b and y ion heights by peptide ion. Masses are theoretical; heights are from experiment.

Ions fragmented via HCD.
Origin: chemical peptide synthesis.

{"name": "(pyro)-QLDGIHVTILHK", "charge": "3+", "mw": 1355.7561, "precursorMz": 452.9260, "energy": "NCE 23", "mz": [147.113, 225.123, 284.172, 340.150, 355.732, 397.172, 397.256, 424.261, 480.803, 509.314, 566.827, 611.388, 647.315, 710.456, 746.383, 847.431], "relInt": [3, 22, 3, 11, 1, 3, 5, 25, 8, 70, 100, 5, 1, 4, 1, 1], "label": ["y1", "b2", "y2", "b3", "y6^2", "b4", "y3", "y7^2", "y8^2", "y9^2", "y10^2", "y5", "b6", "y6", "b7", "b8"]}

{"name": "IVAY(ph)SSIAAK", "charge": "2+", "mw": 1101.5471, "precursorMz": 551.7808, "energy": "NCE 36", "mz": [147.113, 213.160, 218.150, 284.197, 289.187, 402.271, 445.705, 489.303, 495.239, 576.335, 819.365, 890.402, 989.470], "relInt": [21, 35, 17, 5, 49, 11, 15, 11, 6, 29, 24, 100, 17], "label": ["y1", "b2", "y2", "b3", "y3", "y4", "y8^2", "y5", "y9^2", "y6", "y7", "y8", "y9"]}

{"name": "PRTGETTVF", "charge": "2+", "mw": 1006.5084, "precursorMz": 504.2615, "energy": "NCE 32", "mz": [166.086, 254.161, 265.155, 271.140, 355.209, 372.188, 412.230, 541.273, 642.321, 743.368, 842.437], "relInt": [73, 4, 10, 1, 2, 3, 3, 20, 14, 100, 48], "label": ["y1", "b2", "y2", "b5^2", "b3", "b7^2", "b4", "b5", "b6", "b7", "b8"]}

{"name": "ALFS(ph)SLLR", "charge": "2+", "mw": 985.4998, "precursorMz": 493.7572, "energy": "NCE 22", "mz": [175.119, 185.128, 288.203, 332.197, 401.287, 401.697, 458.239, 488.319, 655.317, 802.386], "relInt": [23, 55, 9, 8, 8, 100, 32, 8, 37, 91], "label": ["y1", "b2", "y2", "b3", "y3", "y6^2", "y7^2", "y4", "y5", "y6"]}

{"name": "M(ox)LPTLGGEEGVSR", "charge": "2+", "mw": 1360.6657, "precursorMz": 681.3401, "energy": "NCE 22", "mz": [175.119, 261.127, 358.180, 418.241, 459.227, 547.283, 551.280, 572.311, 629.333, 733.348, 790.369, 903.453, 1004.501, 1100.529, 1101.553], "relInt": [2, 33, 1, 2, 3, 2, 100, 8, 2, 5, 27, 5, 3, 1, 63], "label": ["y1", "b2", "b3", "y4", "b4", "y5", "y11^2", "b5", "b6", "y7", "y8", "y9", "y10", "b11", "y11"]}

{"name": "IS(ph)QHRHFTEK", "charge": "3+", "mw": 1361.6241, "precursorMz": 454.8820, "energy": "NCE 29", "mz": [147.113, 276.155, 377.203, 477.749, 524.271, 541.778, 661.330, 817.432], "relInt": [100, 44, 59, 72, 57, 26, 25, 29], "label": ["y1", "y2", "y3", "y7^2", "y4", "y8^2", "y5", "y6"]}